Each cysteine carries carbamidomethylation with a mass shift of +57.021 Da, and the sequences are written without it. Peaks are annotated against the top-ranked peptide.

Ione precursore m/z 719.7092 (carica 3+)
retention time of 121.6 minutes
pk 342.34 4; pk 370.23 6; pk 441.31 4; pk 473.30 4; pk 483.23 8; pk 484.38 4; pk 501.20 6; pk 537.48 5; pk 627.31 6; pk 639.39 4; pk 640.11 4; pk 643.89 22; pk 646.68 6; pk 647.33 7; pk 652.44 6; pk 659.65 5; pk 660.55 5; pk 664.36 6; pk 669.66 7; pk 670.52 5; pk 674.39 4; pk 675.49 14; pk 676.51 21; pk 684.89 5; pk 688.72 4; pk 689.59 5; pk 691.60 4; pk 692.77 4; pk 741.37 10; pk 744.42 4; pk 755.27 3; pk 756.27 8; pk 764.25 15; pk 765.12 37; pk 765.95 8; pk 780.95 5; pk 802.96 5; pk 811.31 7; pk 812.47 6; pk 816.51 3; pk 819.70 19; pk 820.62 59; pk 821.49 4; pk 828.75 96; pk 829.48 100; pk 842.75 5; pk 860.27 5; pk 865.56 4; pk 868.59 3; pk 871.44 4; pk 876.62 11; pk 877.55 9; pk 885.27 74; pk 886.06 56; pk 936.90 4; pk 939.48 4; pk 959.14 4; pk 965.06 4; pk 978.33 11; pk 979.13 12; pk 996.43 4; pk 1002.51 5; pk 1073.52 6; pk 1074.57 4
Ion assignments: {"441.31": "y3", "627.31": "y4", "741.37": "y5", "1002.51": "y7", "1073.52": "y8", "643.89": "y10^2", "765.12": "y12^2", "828.75": "y13^2", "885.27": "y14^2", "978.33": "y15^2", "501.20": "b5", "871.44": "b8", "876.62": "y14-H2O^2", "483.23": "b5-H2O", "484.38": "b5-H2O+i", "1074.57": "y8+i"}
Ranking:
1) GGSWIQEINVAEK(+4)NWYPR(+6) (prob. 0.99)
Modified residues: a SILAC label on K13 and a heavy SILAC label on R18; Elemental formula: C92[13C]6H139[2H]4N27O28; Monoisotopic mass: 2156.1048 Da; Precursor mass error: +0.4 ppm; Backbone bonds with an ion: 10 of 17; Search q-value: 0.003; Species: Homo sapiens; Observed mass: 2156.106 Da

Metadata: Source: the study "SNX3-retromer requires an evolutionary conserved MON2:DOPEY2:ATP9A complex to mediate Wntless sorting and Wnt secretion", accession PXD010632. The sample was obtained from Homo sapiens. Conditions of this sample: strain: RPE-1; material: cell lysate; extract: GFP nanotrap immunoprecipitation; silac channels: GFP (light), GFP-SNX3 (medium), GFP-SNX12 (heavy). The protease here was trypsin. How were the spectra acquired? On LTQ Orbitrap Velos, using CID. Low-resolution MS/MS; allow 0.5 m/z on fragment masses.